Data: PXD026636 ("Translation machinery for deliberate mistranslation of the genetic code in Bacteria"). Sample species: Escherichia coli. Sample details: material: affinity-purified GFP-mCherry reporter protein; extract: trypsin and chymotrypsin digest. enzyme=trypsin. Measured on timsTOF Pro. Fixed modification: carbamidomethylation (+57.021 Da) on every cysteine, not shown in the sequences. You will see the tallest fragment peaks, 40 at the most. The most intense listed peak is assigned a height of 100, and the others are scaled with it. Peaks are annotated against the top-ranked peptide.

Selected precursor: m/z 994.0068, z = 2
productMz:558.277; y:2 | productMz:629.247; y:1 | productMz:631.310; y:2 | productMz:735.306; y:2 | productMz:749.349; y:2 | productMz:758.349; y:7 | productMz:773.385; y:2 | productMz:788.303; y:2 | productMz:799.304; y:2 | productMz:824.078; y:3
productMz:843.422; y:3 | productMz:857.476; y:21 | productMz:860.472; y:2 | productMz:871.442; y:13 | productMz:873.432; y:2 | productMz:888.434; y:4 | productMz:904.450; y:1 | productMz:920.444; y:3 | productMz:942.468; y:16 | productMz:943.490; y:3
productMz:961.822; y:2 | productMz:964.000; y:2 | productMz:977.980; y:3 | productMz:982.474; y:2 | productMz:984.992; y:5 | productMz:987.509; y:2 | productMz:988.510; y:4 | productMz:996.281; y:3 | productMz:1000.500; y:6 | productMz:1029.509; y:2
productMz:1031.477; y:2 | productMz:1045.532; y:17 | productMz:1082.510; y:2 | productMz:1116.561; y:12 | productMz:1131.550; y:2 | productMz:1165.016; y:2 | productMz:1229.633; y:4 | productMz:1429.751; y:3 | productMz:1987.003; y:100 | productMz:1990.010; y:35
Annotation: 857.476 -> y9, 988.510 -> y10 +M, 1045.532 -> y11 +G, 1116.561 -> y12 +A, 1229.633 -> y13 +L, 1429.751 -> y15 +AE, 558.277 -> b5, 758.349 -> b7 +AE, 871.442 -> b8 +L, 942.468 -> b9 +A, 984.992 -> precursor-H2O++, 1987.003 -> precursor
Peptide: LVTDEAELAGMPESALAAAK
Probability correct: 90%
Mods: none; Species: Escherichia coli; Order not fixed by the main ion series: L1-E5, A6-E7, P12-K20